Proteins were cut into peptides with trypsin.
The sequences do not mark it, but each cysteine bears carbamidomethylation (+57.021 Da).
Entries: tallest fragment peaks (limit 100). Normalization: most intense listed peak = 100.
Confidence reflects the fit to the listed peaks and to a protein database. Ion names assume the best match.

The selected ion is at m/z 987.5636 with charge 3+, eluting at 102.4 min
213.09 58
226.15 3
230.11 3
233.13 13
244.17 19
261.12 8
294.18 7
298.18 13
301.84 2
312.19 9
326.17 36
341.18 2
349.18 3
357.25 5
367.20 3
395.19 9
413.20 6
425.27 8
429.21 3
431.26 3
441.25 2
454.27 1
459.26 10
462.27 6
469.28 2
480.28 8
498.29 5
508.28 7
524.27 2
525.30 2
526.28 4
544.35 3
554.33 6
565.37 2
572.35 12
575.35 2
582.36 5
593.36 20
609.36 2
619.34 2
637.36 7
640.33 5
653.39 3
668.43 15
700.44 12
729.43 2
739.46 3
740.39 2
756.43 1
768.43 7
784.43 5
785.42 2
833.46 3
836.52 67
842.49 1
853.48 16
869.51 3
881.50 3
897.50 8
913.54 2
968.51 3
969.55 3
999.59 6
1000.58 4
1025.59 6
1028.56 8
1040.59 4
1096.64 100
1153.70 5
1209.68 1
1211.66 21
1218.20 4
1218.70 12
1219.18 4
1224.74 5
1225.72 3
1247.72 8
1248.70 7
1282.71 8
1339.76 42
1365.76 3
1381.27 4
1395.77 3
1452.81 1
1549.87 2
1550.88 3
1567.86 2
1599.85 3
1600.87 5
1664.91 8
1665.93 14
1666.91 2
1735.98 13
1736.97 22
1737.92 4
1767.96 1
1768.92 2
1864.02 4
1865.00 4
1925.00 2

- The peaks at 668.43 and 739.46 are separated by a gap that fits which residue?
  The gap equals 71.03 and corresponds to alanine (A), which has a residue mass of 71.04.

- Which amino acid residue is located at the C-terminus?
  Lysine, written K.

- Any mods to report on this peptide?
  No modification to report.

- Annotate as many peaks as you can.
  244.17 y2 +PK, 357.25 y3 +I, 668.43 y6 +PTI, 739.46 y7 +A, 836.52 y8 +P, 999.59 y9 +Y, 1096.64 y10 +P, 1211.66 y11 +D, 1282.71 y12 +A, 1395.77 y13 +L, 1567.86 y15 +TA, 784.43 y15^2, 1735.98 y17 +PA, 1864.02 y18 +K, 1218.20 y23^2, 298.18 b3 +SIP, 413.20 b4 +D, 526.28 b5 +I, 1225.72 b11, 226.15 y2-H2O, 1549.87 y15-H2O, 1209.68 y23-NH3^2, 395.19 b4-H2O, 508.28 b5-H2O, 498.29 a5, 294.18 int(IPT-H2O), 312.19 int(IPT), 326.17 int(IPD), 341.18 int(PATA), 367.20 int(PAPT), 425.27 int(IPTL), 429.21 int(PYPA), 454.27 int(PATAL), 459.26 int(PTLF), 480.28 int(PAPTI), 524.27 int(PDIPT), 572.35 int(PTLFL), 593.36 int(PAPTII), 637.36 int(PDIPTL), 700.44 int(PTLFLK), 1550.88 y15-H2O 13C, 1736.97 y17 13C

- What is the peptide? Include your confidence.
  SIPDIPTLFLKPATALADPYPAPTIIPK
Confidence: 99%

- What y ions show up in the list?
  y2, y3, y6, y7, y8, y9, y10, y11, y12, y13, y15, y17, y18 and y23.

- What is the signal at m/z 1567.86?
  The ion y15 accounts for m/z 1567.86: the last 15 residues (TALADPYPAPTIIPK), charge 1+.

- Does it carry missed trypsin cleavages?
  The peptide contains none.